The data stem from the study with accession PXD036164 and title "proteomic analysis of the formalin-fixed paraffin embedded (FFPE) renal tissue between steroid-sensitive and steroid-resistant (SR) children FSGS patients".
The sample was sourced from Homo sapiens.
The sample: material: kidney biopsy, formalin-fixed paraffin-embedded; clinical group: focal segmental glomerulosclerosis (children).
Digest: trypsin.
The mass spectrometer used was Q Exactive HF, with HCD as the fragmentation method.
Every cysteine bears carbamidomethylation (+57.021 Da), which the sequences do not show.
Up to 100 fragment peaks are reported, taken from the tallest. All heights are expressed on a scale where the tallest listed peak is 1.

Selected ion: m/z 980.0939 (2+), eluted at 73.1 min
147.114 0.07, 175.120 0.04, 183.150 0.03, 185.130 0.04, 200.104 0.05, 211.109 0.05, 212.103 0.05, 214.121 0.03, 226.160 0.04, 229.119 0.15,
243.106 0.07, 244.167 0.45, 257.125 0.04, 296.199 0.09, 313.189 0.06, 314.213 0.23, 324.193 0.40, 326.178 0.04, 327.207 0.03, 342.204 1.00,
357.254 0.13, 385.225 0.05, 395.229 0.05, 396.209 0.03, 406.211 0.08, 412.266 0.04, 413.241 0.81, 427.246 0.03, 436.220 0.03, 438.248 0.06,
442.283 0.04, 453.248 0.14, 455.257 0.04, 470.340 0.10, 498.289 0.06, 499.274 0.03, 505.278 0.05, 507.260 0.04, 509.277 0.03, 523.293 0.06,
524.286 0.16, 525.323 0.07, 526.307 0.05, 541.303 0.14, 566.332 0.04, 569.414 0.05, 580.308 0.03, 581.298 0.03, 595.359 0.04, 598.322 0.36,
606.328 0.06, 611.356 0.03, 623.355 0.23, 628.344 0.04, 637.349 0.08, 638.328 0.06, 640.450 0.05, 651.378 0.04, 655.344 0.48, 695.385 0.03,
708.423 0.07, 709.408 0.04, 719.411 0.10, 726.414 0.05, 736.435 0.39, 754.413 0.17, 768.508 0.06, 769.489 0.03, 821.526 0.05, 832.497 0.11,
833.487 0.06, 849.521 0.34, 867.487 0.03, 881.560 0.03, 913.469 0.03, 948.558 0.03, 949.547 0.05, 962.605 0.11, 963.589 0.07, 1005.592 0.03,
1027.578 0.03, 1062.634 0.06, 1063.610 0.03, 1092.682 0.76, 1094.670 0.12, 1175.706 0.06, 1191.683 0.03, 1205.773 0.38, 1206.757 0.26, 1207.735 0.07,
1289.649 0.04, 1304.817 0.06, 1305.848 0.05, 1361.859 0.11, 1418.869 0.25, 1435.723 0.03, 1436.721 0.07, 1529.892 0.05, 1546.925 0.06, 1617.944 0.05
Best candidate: (fo)-VTIAQGGVLPNIQAVLLPK
Confidence: 90%
Competing matches: none in contention
Modifications: formylation on the N-terminus
Calculated monoisotopic mass: 1958.1564 Da
Precursor error: +8.6 ppm
Measured neutral mass: 1958.173 Da
Fragment annotation: y1 (147.114); y2 (244.167); y3 (357.254); y4 (470.340); y6 (640.450); y7 (768.508); y10 (1092.682); y11 (1205.773); y12 (1304.817); y13 (1361.859); y14 (1418.869); y15 (1546.925); y16 (1617.944); b2 (229.119); b3 (342.204); b4 (413.241); b5 (541.303); b6 (598.322); b7 (655.344); b8 (754.413); b9 (867.487); b12 (1191.683); y15-NH3 (1529.892); b2-H2O (211.109); b3-H2O (324.193); b4-H2O (395.229); b5-H2O (523.293); b6-H2O (580.308); b6-NH3 (581.298); a3 (314.213); a8 (726.414); int IA (185.130); int AQ (200.104); int PN (212.103); int GGV (214.121); int AQG (257.125); int IAQ (313.189); int PNIQ (453.248); int PNIQA (524.286); int PNIQAV (623.355)